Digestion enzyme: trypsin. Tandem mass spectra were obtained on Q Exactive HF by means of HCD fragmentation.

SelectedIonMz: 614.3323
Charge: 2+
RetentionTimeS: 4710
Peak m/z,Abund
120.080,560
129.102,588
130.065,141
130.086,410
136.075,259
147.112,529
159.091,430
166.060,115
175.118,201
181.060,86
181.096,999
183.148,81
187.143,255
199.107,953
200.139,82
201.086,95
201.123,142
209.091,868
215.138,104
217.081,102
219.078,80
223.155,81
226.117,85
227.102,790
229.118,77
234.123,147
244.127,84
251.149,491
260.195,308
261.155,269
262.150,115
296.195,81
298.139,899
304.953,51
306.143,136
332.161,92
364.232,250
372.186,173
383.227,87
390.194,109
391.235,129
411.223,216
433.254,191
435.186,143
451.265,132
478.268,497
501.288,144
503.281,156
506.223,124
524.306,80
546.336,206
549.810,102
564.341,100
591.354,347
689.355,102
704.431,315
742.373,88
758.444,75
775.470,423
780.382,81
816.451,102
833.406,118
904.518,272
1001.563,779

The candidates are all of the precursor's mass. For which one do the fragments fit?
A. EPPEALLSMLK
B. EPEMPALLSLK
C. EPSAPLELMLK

(A)

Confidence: 0.99
Peaks accounted for: 129.102 is y1-H2O | 130.086 is y1-NH3 | 147.112 is y1 | 199.107 is a2 | 201.086 is internal EA | 201.123 is internal LS | 209.091 is b2-H2O | 219.078 is internal SM | 227.102 is b2 | 260.195 is y2 | 298.139 is internal PEA | 306.143 is b3-H2O | 332.161 is internal LSM | 391.235 is y3 | 411.223 is internal PEAL | 435.186 is b4-H2O | 478.268 is y4 | 501.288 is y9++ | 506.223 is b5-H2O | 524.306 is internal PEALL | 549.810 is y10++ | 591.354 is y5 | 704.431 is y6 | 758.444 is y7-NH3 | 775.470 is y7 | 904.518 is y8 | 1001.563 is y9